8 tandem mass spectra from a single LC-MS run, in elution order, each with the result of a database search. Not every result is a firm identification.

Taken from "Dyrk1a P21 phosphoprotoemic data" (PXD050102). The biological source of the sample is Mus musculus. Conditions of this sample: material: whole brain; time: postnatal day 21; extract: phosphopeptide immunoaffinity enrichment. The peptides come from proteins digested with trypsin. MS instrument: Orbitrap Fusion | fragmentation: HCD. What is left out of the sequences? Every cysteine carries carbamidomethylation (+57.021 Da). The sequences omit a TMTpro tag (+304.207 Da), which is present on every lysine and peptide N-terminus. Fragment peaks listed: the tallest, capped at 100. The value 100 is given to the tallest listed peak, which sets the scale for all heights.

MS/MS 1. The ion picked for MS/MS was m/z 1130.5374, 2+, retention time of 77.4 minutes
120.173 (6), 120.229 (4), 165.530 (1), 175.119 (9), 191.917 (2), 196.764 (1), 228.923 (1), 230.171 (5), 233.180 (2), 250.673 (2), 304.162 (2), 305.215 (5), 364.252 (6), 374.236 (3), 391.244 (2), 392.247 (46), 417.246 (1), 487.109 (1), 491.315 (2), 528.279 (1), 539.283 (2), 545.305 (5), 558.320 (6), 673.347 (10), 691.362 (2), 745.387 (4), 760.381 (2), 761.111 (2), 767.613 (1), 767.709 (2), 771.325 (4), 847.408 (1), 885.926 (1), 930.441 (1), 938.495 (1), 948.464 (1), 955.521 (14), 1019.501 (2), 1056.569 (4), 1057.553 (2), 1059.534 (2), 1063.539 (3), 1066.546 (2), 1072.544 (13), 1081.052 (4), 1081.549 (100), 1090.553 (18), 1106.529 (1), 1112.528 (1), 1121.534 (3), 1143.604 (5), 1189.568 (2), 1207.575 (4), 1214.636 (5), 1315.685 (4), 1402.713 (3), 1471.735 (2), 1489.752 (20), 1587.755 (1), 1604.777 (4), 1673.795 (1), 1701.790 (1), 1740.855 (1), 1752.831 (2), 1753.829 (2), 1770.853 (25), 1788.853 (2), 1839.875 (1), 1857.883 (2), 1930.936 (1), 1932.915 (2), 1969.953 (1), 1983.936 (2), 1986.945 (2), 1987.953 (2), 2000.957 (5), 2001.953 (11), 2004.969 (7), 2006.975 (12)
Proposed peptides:
1. SPS(+79.97)DSSTASTPIAEQIER, 0.95
Share of listed intensity explained: 68%
Backbone bonds with an ion: 14 of 17
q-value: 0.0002
Species: Mus musculus
Marked peaks: p-H3PO4++ 1081.549; b1 392.247; y17-H3PO4 1770.853; y14 1489.752; y8 955.521; b4-H3PO4 673.347; y1 175.119; a1 364.252; b3-H3PO4 558.320; y4 545.305; y10 1143.604; tag ion 305.215; y11 1214.636; y6 745.387; y12 1315.685; y15 1604.777; b10-H3PO4 1207.575; y9 1056.569; b4 771.325; y13 1402.713; p-H2O++ 1121.534; b8-H3PO4 1019.501; b5-H3PO4 760.381; PIAEQ internal 539.283; y14-H2O 1471.735; y2 304.162; y17-H3PO4++ 885.926; y16-H3PO4 1673.795; b9-H3PO4 1106.529; y8-NH3 938.495; y15-NH3 1587.755; b6-H3PO4 847.408; y4-NH3 528.279; b7-H3PO4 948.464; y3 417.246

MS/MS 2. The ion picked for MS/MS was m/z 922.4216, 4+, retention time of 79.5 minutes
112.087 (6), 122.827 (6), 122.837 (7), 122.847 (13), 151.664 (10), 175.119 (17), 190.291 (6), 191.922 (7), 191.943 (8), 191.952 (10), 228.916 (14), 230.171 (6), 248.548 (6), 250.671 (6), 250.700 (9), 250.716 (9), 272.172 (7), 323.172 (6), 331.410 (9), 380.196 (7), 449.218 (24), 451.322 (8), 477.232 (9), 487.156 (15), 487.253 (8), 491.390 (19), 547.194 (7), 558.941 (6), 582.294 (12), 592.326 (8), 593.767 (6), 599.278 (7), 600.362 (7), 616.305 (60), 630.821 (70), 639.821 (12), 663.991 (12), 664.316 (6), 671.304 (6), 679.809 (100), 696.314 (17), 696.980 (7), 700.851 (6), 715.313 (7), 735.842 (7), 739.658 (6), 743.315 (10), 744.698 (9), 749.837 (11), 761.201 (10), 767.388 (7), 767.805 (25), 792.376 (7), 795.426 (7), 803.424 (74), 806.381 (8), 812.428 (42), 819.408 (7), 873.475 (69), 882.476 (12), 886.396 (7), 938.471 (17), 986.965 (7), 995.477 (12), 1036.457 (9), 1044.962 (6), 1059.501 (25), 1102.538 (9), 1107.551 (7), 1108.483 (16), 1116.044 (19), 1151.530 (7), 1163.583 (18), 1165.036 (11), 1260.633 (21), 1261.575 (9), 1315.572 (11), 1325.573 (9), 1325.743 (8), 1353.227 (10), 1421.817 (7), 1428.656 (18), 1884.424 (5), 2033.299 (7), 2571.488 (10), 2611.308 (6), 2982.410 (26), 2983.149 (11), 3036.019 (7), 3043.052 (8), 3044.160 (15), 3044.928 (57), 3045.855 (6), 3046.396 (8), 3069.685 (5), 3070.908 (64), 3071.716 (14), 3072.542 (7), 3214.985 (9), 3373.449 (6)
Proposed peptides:
1. TGEQT(+79.97)PPHEHICLSDELPPQGS(+79.97)PVPTQDR, 0.90
Share of listed intensity explained: 42%
Backbone bonds with an ion: 12 of 28
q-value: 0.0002
Species: Mus musculus
Marked peaks: y12++ 679.809; b5-H3PO4 803.424; y12-H3PO4++ 630.821; y5 616.305; y7 812.428; b16-H3PO4++ 1059.501; y12-H3PO4 1260.633; b17-H3PO4++ 1116.044; y11-H3PO4 1163.583; y9-H3PO4 938.471; b15+++ 696.314; y1 175.119; b16++ 1108.483; y11-H3PO4++ 582.294; b10++ 749.837; b17++ 1165.036; y11 1261.575; y9 1036.457; b3 592.326; b11++ 806.381; b12++ 886.396; y5-NH3 599.278; EHI internal 380.196; PPQGS(+79.97) internal 547.194; PPQ internal 323.172; Imm-R-NH3 112.087; b10-H3PO4++ 700.851; y12-NH3++ 671.304

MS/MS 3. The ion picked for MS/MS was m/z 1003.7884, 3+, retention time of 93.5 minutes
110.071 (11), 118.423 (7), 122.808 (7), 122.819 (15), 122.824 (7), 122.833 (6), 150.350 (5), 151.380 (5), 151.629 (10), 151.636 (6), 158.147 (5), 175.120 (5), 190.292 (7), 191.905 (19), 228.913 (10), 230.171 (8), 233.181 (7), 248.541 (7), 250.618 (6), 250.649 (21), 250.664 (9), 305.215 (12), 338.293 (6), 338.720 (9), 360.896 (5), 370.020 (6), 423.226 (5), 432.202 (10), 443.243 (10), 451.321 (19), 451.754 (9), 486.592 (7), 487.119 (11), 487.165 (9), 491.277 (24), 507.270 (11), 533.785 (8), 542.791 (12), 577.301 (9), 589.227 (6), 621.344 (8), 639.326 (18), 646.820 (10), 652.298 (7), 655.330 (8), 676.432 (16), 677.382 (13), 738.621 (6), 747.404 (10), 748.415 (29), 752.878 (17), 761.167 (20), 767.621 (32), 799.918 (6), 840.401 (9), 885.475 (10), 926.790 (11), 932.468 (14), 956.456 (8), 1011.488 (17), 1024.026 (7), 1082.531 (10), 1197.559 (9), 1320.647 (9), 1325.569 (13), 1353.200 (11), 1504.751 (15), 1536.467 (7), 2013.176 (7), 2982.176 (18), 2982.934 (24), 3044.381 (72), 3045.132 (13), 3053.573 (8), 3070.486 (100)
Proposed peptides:
1. ETAAAHQAS(+79.97)SS(+79.97)PPIDAATAEPYGFR, 0.80
2. ETAAAHQAS(+79.97)S(+79.97)SPPIDAATAEPYGFR, 0.10
3. ETAAAHQASS(+79.97)S(+79.97)PPIDAATAEPYGFR, 0.05
Species: Mus musculus
Marked peaks, assuming the first: b5 748.415; y5 639.326; y9 1011.488; y14++ 752.878; y14 1504.751; b4 677.382; b8++ 542.791; tag ion 305.215; b7++ 507.270; Imm-H 110.071; b6++ 443.243; y10 1082.531; y12-H2O++ 646.820; b6 885.475; y11 1197.559; b9-H3PO4++ 577.301; b8-H2O++ 533.785; PPID internal 423.226; y1 175.120

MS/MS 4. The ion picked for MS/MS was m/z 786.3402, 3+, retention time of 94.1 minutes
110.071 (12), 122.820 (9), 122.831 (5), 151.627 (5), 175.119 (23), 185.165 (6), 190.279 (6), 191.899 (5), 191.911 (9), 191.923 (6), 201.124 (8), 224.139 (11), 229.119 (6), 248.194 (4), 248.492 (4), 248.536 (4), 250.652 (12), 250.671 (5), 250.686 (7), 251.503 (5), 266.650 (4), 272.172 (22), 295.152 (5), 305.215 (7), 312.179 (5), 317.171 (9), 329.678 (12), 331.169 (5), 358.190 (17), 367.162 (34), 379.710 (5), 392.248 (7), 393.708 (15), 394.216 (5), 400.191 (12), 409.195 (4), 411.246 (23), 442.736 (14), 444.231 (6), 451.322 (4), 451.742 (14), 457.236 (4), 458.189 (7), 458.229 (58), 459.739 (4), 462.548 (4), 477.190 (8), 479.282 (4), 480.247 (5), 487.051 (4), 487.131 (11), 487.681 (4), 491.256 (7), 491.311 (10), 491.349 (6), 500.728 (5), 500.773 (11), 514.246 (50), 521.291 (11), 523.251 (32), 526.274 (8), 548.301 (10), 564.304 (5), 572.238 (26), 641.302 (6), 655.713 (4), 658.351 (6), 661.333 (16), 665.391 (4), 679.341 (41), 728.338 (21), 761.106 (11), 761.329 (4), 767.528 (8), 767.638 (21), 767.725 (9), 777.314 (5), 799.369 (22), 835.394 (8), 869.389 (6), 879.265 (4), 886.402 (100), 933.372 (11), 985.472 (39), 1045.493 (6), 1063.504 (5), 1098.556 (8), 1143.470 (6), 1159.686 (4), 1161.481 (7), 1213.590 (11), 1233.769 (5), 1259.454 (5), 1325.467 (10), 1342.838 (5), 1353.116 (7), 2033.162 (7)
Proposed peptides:
1. SSS(+79.97)MSS(+79.97)IDLVSASDDVHR, 0.60
2. SSS(+79.97)MS(+79.97)SIDLVSASDDVHR, 0.30
Species: Mus musculus
Marked peaks, assuming the first: y8 886.402; b4-H3PO4 679.341; y9 985.472; y1 175.119; y3 411.246; y7 799.369; y6 728.338; Imm-H 110.071; y7++ 400.191; b6-H3PO4 933.372; y11 1213.590; b3-H3PO4 548.301; y4 526.274; y10 1098.556; b8-H3PO4 1161.481; b1 392.248; tag ion 305.215; y5 641.302; b8 1259.454; b4 777.314; y2-NH3 295.152; y2 312.179; y3-NH3 394.216; b2 479.282

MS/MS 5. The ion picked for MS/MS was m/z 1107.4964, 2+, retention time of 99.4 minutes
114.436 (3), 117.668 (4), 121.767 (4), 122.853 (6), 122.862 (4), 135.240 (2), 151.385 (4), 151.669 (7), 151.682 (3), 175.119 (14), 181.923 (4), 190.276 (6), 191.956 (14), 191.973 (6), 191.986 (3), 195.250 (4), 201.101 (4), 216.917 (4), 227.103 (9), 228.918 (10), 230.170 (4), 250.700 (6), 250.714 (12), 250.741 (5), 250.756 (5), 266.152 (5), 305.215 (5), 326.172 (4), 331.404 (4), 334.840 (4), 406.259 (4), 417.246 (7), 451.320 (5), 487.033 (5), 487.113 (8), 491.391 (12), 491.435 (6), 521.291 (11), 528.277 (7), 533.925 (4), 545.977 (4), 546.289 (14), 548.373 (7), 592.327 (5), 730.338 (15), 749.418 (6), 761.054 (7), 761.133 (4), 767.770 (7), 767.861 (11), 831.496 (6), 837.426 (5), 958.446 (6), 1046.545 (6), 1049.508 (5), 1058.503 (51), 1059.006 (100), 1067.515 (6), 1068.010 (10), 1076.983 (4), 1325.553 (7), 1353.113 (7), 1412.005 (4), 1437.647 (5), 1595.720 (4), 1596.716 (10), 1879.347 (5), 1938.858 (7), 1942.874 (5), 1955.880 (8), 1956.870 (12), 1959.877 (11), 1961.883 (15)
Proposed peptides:
1. TDASSASSFLDS(+79.97)DELER, 0.98
Share of listed intensity explained: 41%
Backbone bonds with an ion: 7 of 16
Species: Mus musculus
Marked peaks: p-H3PO4++ M+1 1059.006; p-H3PO4++ 1058.503; y6-H3PO4 730.338; y1 175.119; y4 546.289; b2 521.291; y3 417.246; y4-H2O 528.277; y8-H3PO4 958.446; tag ion 305.215; b6 837.426; b3 592.327; y13-H3PO4 1437.647; y15-H3PO4 1595.720; b1 406.259

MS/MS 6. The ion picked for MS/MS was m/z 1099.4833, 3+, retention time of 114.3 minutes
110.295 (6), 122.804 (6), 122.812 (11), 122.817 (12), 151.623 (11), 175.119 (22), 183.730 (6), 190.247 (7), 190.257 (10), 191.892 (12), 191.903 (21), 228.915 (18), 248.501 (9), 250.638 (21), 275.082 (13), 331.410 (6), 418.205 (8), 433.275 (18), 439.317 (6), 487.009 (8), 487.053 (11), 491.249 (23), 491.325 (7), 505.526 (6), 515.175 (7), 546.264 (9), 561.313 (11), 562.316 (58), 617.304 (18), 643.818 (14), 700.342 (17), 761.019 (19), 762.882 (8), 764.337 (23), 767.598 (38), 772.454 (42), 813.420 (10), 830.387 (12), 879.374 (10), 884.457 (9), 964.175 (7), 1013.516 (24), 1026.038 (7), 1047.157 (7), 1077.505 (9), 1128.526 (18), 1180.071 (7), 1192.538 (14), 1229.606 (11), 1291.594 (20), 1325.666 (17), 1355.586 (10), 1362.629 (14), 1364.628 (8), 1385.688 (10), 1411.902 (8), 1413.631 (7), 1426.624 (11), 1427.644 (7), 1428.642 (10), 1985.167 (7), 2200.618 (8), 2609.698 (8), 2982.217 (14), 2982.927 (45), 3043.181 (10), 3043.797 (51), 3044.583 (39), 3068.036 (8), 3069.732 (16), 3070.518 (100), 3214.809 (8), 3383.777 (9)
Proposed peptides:
1. QEPLGS(+79.97)DSEGVNCLAYDEAIM(+15.99)AQQDR, 0.70
2. QEPLGSDS(+79.97)EGVNCLAYDEAIM(+15.99)AQQDR, 0.25
Species: Mus musculus
Marked peaks, assuming the first: b2 562.316; b4 772.454; b7-H3PO4 1013.516; y6 764.337; y1 175.119; y11-CH4SO 1291.594; y5 617.304; y10-CH4SO 1128.526; b1 433.275; y6-CH4SO 700.342; y12-CH4SO 1362.629; y10 1192.538; b9-H3PO4 1229.606; y12 1426.624; b11-H3PO4 1385.688; y7-CH4SO 813.420; y11 1355.586; y8-CH4SO 884.457; y4 546.264; y9 1077.505; y3 418.205

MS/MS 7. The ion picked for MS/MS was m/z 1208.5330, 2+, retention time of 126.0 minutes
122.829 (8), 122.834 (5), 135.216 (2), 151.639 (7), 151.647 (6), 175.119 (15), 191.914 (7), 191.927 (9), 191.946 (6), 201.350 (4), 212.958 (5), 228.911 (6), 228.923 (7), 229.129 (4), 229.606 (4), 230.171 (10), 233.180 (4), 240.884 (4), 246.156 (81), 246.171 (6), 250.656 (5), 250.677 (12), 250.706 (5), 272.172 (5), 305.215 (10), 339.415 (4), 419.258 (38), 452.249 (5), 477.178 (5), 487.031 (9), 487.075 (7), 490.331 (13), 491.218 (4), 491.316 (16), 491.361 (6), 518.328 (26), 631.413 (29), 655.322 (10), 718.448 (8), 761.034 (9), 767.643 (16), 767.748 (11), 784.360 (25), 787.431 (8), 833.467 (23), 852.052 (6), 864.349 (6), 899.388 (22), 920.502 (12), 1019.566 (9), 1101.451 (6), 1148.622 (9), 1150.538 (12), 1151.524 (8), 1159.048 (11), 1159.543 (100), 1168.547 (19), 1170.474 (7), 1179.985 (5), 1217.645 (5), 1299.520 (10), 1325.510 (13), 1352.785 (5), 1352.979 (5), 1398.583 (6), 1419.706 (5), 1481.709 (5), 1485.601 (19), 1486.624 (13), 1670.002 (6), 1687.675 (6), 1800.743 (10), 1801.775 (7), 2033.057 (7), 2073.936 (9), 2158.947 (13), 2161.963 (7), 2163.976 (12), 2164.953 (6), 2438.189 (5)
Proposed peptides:
1. NVLSDSVES(+79.97)SDDEFFDAR, 0.95
Share of listed intensity explained: 56%
Backbone bonds with an ion: 14 of 17
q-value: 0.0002
Species: Mus musculus
Marked peaks: p-H3PO4++ 1159.543; y2 246.156; b1 419.258; b3 631.413; b2 518.328; y6 784.360; b5 833.467; y7 899.388; y13-H3PO4 1485.601; y1 175.119; a2 490.331; b6 920.502; y5 655.322; y11-H3PO4 1299.520; y16-H3PO4 1800.743; tag ion 305.215; b7 1019.566; b8 1148.622; b4 718.448; y10-H3PO4 1170.474; y9 1101.451; y15-H3PO4 1687.675; y12-H3PO4 1398.583; b9-H3PO4 1217.645; b11-H3PO4 1419.706; y2-NH3 229.129; y4-NH3 491.218

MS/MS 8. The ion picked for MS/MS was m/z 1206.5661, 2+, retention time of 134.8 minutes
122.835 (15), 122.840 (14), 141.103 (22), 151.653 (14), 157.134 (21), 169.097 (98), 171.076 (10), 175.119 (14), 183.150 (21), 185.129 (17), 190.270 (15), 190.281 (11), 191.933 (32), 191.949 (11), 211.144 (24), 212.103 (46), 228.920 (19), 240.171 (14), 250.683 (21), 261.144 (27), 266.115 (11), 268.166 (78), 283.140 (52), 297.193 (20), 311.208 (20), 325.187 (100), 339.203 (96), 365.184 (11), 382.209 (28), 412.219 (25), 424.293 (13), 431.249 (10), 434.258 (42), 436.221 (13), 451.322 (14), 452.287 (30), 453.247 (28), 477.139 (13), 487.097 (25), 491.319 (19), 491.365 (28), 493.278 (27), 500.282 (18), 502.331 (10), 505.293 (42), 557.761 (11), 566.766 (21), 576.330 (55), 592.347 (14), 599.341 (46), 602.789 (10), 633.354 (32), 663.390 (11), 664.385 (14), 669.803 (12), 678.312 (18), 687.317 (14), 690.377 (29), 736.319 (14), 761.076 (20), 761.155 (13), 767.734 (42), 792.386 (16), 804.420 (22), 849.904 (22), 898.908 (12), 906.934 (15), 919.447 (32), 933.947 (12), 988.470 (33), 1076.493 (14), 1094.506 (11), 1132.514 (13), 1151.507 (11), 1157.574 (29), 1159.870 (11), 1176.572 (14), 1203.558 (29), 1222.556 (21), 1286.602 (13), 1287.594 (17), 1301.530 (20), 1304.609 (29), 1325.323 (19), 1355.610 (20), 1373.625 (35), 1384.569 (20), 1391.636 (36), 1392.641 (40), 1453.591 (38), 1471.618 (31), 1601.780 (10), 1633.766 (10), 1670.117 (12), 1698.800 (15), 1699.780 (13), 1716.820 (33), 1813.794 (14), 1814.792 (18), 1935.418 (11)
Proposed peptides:
1. EAAGGNDS(+79.97)SGATSPINPAVALE, 0.65
2. EAAGGNDSS(+79.97)GATSPINPAVALE, 0.30
Species: Mus musculus
Marked peaks, assuming the first: PIN internal 325.187; PAVA internal 339.203; PAV internal 268.166; b3 576.330; NPA internal 283.140; y6 599.341; b1 434.258; b2 505.293; b13-H3PO4 M+1 1392.641; b13-H3PO4 1391.636; b8-H3PO4 988.470; b7 919.447; b4 633.354; b13-H2O 1471.618; PAVAL internal 452.287; b5 690.377; p-H3PO4++ 1157.574; b11-H3PO4 1203.558; b12-H3PO4 1304.609; NPAV internal 382.209; PINPA internal 493.278; y2 261.144; SPIN internal 412.219; b6 804.420; b11 1301.530; b12-H2O 1384.569; b16 M+1 1814.792; PINPAV internal 592.347; b16 1813.794; b10-H3PO4 1132.514; b15-H3PO4 1601.780; y4 431.249